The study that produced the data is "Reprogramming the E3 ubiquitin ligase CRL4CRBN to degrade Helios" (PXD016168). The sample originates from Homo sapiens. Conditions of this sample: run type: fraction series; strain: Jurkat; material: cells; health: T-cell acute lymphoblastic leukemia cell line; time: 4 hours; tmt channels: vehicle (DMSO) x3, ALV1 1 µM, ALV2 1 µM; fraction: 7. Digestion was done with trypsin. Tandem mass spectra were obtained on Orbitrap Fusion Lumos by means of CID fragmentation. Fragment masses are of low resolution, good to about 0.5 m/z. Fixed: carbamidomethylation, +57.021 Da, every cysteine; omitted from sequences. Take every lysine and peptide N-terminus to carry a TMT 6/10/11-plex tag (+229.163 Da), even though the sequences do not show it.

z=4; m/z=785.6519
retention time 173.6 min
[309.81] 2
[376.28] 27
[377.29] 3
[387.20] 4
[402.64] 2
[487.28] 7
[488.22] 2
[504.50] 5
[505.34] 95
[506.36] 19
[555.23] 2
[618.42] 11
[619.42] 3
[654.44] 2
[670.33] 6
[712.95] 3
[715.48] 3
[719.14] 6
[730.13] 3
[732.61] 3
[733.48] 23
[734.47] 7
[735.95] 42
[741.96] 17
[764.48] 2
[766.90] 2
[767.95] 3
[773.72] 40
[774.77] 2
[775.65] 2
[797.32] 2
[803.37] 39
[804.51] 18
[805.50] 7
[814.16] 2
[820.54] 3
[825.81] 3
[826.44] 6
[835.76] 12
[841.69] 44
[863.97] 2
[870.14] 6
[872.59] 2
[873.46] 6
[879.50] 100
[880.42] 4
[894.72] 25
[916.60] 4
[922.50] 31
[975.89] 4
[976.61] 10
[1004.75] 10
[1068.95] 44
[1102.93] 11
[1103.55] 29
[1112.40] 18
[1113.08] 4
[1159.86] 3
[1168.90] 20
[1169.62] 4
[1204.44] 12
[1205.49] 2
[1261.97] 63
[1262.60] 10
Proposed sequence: SIYNLNEDEELTHYGQSLADIEK 0.99
Calculated mass: 3138.5763 Da; Precursor mass error: +0.7 ppm; Bond coverage: 9 of 22; Species: Homo sapiens; Precursor neutral mass: 3138.578 Da
Fragment ions:
[309.81] 2 "y3^2"
[376.28] 27 "y1"
[377.29] 3 "y1 M+1"
[387.20] 4 "n/a"
[402.64] 2 "n/a"
[487.28] 7 "y2-H2O"
[488.22] 2 "y2-H2O M+1"
[504.50] 5 "n/a"
[505.34] 95 "y2"
[506.36] 19 "y2 M+1"
[555.23] 2 "n/a"
[618.42] 11 "y3"
[619.42] 3 "y3 M+1"
[654.44] 2 "n/a"
[670.33] 6 "n/a"
[712.95] 3 "n/a"
[715.48] 3 "y4-H2O"
[719.14] 6 "n/a"
[730.13] 3 "n/a"
[732.61] 3 "n/a"
[733.48] 23 "y4"
[734.47] 7 "y4 M+1"
[735.95] 42 "n/a"
[741.96] 17 "n/a"
[764.48] 2 "n/a"
[766.90] 2 "n/a"
[767.95] 3 "n/a"
[773.72] 40 "n/a"
[774.77] 2 "n/a"
[775.65] 2 "n/a"
[797.32] 2 "n/a"
[803.37] 39 "n/a"
[804.51] 18 "y5"
[805.50] 7 "y5 M+1"
[814.16] 2 "n/a"
[820.54] 3 "b5"
[825.81] 3 "n/a"
[826.44] 6 "n/a"
[835.76] 12 "n/a"
[841.69] 44 "n/a"
[863.97] 2 "n/a"
[870.14] 6 "n/a"
[872.59] 2 "n/a"
[873.46] 6 "n/a"
[879.50] 100 "n/a"
[880.42] 4 "n/a"
[894.72] 25 "b13^2"
[916.60] 4 "b6-H2O"
[922.50] 31 "n/a"
[975.89] 4 "n/a"
[976.61] 10 "n/a"
[1004.75] 10 "b15^2 or y7"
[1068.95] 44 "b16^2"
[1102.93] 11 "n/a"
[1103.55] 29 "n/a"
[1112.40] 18 "b17^2"
[1113.08] 4 "n/a"
[1159.86] 3 "n/a"
[1168.90] 20 "b18^2"
[1169.62] 4 "n/a"
[1204.44] 12 "b19^2"
[1205.49] 2 "n/a"
[1261.97] 63 "b20^2"
[1262.60] 10 "n/a"